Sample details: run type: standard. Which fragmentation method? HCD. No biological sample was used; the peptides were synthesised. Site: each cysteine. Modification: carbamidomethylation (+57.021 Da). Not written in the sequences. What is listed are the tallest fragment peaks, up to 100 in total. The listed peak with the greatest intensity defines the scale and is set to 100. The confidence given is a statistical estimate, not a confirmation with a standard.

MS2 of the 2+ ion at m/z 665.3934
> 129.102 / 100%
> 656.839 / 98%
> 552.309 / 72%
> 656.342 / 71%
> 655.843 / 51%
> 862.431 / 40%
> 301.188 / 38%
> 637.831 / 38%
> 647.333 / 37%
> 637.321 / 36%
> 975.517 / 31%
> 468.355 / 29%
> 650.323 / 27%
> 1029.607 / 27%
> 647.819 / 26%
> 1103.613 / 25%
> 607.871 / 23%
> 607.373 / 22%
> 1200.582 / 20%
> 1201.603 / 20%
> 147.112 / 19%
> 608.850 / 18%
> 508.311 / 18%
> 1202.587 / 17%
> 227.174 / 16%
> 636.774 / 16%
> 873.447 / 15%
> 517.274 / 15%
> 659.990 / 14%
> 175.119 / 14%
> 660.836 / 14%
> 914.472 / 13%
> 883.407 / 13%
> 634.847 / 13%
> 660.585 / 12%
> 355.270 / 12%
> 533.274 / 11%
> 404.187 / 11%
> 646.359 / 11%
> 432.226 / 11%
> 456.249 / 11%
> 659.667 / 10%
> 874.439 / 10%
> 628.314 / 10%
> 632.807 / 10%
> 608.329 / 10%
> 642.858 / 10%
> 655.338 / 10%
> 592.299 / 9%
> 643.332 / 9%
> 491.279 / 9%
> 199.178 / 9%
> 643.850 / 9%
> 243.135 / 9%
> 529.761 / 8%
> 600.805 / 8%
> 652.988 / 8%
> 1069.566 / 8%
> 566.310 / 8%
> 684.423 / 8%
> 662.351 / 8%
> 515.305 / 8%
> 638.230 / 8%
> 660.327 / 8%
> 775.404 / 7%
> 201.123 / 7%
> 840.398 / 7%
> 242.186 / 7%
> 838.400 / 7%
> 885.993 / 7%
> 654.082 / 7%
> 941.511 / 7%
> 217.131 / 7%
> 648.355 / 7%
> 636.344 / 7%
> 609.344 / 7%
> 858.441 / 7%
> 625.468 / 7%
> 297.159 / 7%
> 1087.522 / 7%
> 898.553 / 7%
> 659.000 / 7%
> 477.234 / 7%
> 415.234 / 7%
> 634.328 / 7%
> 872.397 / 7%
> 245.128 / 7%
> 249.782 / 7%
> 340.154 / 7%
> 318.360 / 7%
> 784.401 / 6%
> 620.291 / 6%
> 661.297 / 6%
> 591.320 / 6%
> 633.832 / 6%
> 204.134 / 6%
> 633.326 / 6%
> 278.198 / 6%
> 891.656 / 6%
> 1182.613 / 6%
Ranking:
  LLKISEITMPGK: 0.99
Modifications: none; Chemical formula: C60H108N14O17S; Monoisotopic mass: 1328.7738 Da; Bonds covered: 11 of 11; Neutral mass: 1328.772 Da; Residues the ladder does not order: none
Annotation: 129.102: y1-H2O | 552.309: y10 2+ | 862.431: y8 | 301.188: y3 | 975.517: y9 | 468.355: b4 | 1029.607: b9 | 1103.613: y10 | 147.112: y1 | 608.850: y11 2+ | 227.174: b2 | 355.270: b3 | 533.274: y5 | 646.359: y6 | 432.226: y4 | 199.178: a2 | 684.423: b6 | 515.305: b9 2+ | 775.404: y7 | 898.553: b8 | 204.134: y2